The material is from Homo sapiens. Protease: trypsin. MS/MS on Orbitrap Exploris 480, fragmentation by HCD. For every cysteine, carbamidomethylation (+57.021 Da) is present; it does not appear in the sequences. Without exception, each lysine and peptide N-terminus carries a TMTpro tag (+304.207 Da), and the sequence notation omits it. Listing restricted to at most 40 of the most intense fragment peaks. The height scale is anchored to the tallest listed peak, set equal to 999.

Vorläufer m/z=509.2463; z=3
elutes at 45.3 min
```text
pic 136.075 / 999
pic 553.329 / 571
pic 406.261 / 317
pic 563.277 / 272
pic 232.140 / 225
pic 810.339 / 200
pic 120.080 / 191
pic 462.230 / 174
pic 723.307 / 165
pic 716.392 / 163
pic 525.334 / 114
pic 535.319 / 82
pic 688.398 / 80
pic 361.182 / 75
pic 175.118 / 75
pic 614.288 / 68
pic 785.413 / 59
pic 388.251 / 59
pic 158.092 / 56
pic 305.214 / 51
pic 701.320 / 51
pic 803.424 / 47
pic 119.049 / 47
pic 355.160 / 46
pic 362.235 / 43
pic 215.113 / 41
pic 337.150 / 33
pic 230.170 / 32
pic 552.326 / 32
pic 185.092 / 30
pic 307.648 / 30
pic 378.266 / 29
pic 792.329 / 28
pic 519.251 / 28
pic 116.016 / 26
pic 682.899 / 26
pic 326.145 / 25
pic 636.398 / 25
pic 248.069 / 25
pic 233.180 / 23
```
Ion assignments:
* 175.118 = y1 +R
* 232.140 = y2 +G
* 361.182 = y3 +E
* 462.230 = y4 +T
* 563.277 = y5 +T
* 723.307 = y6 +C
* 810.339 = y7 +S
* 406.261 = b1 +T
* 553.329 = b2 +F
* 716.392 = b3 +Y
* 803.424 = b4 +S
* 158.092 = y1-NH3
* 215.113 = y2-NH3
* 792.329 = y7-H2O
* 535.319 = b2-H2O
* 785.413 = b4-H2O
* 378.266 = a1
* 525.334 = a2
* 688.398 = a3
* 248.069 = internal-SC
* 120.080 = immonium F
* 136.075 = immonium Y
* 305.214 = intact tag
Hits:
1) TFYSCTTEGR, 0.99
Modified residues: only the fixed ones
Chemical formula: C59[13C]7H101N15[15N]2O22S
Theoretical neutral mass: 1524.7203 Da
Error: -2.1 ppm
Intensity explained: 87%
Bond coverage: 9 of 9
Protein match: Fibronectin (FN1, P02751)
Residues: 370-379
Organism: Homo sapiens
Observed mass: 1524.717 Da